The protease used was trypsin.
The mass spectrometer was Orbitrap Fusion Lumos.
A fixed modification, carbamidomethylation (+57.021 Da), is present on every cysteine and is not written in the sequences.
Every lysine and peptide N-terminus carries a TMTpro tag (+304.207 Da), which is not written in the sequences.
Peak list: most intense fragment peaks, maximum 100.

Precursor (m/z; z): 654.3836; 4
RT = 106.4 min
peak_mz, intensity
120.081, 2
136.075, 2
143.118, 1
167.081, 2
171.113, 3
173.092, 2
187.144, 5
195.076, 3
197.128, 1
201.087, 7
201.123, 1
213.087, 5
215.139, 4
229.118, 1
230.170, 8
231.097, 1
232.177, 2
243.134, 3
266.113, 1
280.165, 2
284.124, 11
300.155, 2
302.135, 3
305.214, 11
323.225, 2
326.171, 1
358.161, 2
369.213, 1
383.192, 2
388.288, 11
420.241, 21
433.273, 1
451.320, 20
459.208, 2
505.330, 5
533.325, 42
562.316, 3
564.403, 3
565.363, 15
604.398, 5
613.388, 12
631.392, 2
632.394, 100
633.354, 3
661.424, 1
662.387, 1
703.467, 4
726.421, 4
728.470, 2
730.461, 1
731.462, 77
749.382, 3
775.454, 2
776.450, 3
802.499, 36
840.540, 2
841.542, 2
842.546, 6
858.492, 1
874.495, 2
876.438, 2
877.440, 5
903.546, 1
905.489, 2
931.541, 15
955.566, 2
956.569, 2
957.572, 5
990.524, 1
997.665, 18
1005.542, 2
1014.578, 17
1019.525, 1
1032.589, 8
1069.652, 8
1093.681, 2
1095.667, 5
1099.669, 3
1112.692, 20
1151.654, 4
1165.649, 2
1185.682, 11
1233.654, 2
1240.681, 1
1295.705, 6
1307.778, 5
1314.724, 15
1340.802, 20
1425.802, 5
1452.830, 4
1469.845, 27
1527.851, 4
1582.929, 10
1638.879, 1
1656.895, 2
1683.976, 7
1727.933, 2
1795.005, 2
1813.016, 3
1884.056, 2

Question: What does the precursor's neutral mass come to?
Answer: Neutral mass = 4 × (m/z − 1.00728) = 2613.505 Da.

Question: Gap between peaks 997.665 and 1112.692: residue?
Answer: The gap amounts to 115.027; the matching residue is aspartate (D) at residue mass 115.027.

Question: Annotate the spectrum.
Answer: 451.320 y(1) +K; 565.363 y(2) +N; 997.665 y(3) +K; 1112.692 y(4) +D; 613.388 y(5)++ +L; 1340.802 y(6) +D; 1469.845 y(7) +E; 1582.929 y(8) +L; 1683.976 y(9) +T; 1813.016 y(10) +E; 1884.056 y(11) +A; 420.241 b(1) +D; 533.325 b(2) +I; 632.394 b(3) +V; 731.462 b(4) +V; 802.499 b(5) +A; 931.541 b(6) +E; 1032.589 b(7) +T; 1095.667 y(4)-NH3; 662.387 y(6)-NH3++; 1452.830 y(7)-NH3; 726.421 y(7)-H2O++; 1795.005 y(10)-H2O; 1014.578 b(7)-H2O; 505.330 a(2); 604.398 a(3); 703.467 a(4); 903.546 a(6); 143.118 internal-VA-CO; 171.113 internal-VA; 173.092 internal-AE-CO; 187.144 internal-TL-CO; 197.128 internal-TL-H2O; 201.087 internal-AE; 201.123 internal-DL-CO; 213.087 internal-ET-H2O; 215.139 internal-TL; 229.118 internal-DL; 231.097 internal-ET; 243.134 internal-LE; 284.124 internal-AET-H2O; 300.155 internal-VAE; 302.135 internal-AET; 358.161 internal-LED; 459.208 internal-TLED; 661.424 internal-LDK; 776.450 internal-DLDK; 305.214 tag ion

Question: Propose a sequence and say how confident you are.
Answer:
1) DIVVAETLEDLDKNK - very strong, 99%

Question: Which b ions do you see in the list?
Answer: b1, b2, b3, b4, b5, b6 and b7.

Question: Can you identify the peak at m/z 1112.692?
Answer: The signal at m/z 1112.692 is annotated y(4): the last 4 residues (DKNK), charge 1+.